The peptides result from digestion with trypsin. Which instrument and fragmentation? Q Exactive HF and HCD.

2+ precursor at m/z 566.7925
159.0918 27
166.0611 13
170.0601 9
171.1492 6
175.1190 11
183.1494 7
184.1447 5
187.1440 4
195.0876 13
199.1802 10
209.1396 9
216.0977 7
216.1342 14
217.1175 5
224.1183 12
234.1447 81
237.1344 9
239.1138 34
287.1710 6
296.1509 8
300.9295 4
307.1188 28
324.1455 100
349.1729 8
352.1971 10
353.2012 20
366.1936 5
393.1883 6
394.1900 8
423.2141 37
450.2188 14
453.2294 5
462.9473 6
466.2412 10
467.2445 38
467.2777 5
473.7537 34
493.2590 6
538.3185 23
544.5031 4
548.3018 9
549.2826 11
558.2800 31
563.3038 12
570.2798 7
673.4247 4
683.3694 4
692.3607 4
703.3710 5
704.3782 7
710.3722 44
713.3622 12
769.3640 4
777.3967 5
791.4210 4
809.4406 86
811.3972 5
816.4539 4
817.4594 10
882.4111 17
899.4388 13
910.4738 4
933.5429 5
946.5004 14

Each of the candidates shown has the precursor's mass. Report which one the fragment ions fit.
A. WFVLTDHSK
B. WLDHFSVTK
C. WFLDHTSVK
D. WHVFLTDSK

WHVFLTDSK (D). Matching the b and y ions to the spectrum gives 5 for A, 2 for B, 2 for C and 13 for D.

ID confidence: 0.99
Marked peaks:
y2: 234.1447
y3: 349.1729
y4: 450.2188
y5: 563.3038
y6: 710.3722
y7: 809.4406
y8: 946.5004
y8(2+): 473.7537
b2: 324.1455
b3: 423.2141
b4: 570.2798
b5: 683.3694
b7: 899.4388
y2-H2O: 216.1342
y2-NH3: 217.1175
y6-H2O: 692.3607
a2: 296.1509
prec-NH3(2+): 558.2800
HV-CO internal: 209.1396
HV internal: 237.1344
Imm-W: 159.0918